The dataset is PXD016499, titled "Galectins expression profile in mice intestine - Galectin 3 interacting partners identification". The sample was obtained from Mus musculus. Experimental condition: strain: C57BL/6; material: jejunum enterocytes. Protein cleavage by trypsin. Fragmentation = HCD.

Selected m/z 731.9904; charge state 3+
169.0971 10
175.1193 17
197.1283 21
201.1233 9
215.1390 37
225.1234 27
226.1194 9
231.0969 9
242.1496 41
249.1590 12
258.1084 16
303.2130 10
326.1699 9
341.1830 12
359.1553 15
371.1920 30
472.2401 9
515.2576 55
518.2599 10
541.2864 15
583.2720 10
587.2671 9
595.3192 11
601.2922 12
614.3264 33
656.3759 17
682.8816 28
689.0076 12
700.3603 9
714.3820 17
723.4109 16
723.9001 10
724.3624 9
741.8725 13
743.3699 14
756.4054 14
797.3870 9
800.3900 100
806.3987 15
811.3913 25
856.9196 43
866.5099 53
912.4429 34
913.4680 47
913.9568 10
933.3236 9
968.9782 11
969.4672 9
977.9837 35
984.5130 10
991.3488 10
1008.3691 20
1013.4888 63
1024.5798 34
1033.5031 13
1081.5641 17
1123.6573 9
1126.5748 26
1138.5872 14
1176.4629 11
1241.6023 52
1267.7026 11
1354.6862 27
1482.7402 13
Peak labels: y1 +R (175.1193) | b9 (1008.3691) | b11 +PA (1176.4629) | b2-H2O (225.1234) | b8-H2O (933.3236) | b9-NH3 (991.3488) | a2 (215.1390)
First choice: ELGDDC(cam)NFGPALGEVGEAM(cam)R (0.20) or ELGDDC(cam)NFGPALGE(cam)VGEAMR (0.05) or ELGDDC(cam)NFGPALGEVGE(cam)AMR (0.05)
Too few site-determining ions to place the modification firmly.
Precursor neutral mass: 2192.949 Da